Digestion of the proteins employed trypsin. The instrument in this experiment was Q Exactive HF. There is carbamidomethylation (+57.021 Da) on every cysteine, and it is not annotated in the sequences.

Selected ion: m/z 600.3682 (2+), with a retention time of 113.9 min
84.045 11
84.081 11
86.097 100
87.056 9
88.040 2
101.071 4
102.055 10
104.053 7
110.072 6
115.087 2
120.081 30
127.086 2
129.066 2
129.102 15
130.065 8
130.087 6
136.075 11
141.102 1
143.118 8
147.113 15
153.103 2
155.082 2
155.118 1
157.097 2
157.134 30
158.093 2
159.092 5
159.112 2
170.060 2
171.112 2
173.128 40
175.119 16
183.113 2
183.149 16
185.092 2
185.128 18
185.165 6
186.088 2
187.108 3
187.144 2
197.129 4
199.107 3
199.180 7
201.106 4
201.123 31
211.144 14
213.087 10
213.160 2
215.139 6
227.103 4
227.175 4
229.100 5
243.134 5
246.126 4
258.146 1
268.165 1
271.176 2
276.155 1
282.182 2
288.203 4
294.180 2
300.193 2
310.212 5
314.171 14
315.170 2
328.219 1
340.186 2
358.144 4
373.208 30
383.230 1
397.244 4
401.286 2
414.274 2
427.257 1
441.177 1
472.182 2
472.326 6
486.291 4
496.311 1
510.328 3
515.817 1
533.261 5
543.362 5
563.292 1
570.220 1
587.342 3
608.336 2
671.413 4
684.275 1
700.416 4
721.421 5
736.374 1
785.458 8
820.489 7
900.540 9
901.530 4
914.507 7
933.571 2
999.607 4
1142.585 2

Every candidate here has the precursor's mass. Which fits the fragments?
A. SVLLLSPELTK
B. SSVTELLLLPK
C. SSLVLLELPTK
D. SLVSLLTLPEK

Option D. Matching the b and y ions to the spectrum gives 5 for A, 1 for B, 3 for C and 10 for D.

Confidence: 99%
Labelled peaks:
86.097	immonium L/I
173.128	a2
201.123	b2
373.208	y3
129.102	y1-H2O
147.113	y1
84.081	immonium K-NH3
84.045	immonium E-H2O
102.055	immonium E
900.540	y8
130.087	y1-NH3
700.416	y6
999.607	y9
486.291	y4
587.342	y5
300.193	b3
183.113	b2-H2O
340.186	internal LPE
282.182	b3-H2O
276.155	y2
258.146	y2-H2O